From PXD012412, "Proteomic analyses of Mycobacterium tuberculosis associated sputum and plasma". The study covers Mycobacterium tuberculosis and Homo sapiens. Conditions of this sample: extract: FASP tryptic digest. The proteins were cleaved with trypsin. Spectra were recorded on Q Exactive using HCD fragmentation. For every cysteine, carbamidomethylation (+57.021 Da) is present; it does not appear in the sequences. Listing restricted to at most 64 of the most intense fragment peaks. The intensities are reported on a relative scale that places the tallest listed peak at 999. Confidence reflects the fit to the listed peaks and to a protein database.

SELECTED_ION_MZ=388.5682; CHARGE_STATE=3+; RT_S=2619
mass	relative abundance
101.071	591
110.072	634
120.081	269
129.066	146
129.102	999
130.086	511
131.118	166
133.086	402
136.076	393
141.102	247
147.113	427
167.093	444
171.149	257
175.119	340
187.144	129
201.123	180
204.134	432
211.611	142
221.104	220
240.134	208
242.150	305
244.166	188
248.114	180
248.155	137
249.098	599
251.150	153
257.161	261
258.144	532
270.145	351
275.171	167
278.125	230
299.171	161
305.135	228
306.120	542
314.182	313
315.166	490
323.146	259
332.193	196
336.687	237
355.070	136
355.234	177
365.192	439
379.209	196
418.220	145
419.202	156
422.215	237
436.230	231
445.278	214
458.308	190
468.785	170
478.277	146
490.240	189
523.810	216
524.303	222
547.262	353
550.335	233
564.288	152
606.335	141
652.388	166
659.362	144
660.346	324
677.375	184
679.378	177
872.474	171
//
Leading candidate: no peptide assigned